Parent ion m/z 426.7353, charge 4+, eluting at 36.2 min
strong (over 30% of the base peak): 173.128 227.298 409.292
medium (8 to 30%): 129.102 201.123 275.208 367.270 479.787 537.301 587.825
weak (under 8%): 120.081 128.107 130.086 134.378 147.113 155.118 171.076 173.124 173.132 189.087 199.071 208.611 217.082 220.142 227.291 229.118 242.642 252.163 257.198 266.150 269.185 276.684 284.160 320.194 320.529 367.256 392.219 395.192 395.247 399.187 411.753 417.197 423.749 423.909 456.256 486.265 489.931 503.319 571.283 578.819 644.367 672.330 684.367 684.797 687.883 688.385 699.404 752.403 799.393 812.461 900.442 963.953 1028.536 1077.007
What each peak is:
129.102 y1-H2O+
130.086 y1-NH3+
147.113 y1+
173.128 a2+
201.123 b2+
252.163 y4++
257.198 y2-H2O+
275.208 y2+
320.194 y8+++
320.529 y8+++ 13C
392.219 y10+++
399.187 b4-H2O+
417.197 b4+
456.256 internal-DIRA
479.787 y8++
486.265 internal-TDIR
503.319 y4+
537.301 y9++
578.819 y10-H2O++
587.825 y10++
644.367 y11++
687.883 y12++
688.385 y12++ 13C
752.403 y13++
Peptide candidates:
1. TVESITDIRADIDKK (99%)
Modifications: none
Formula: C72H126N20O27
Calculated mass: 1702.9101 Da
Error: +1.2 ppm
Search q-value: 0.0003

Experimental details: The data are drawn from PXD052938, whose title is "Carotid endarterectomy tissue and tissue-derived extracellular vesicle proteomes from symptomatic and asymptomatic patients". The biological material was derived from Homo sapiens. Proteins were cut into peptides with trypsin. Spectra from Orbitrap Exploris 480, fragmentation method HCD.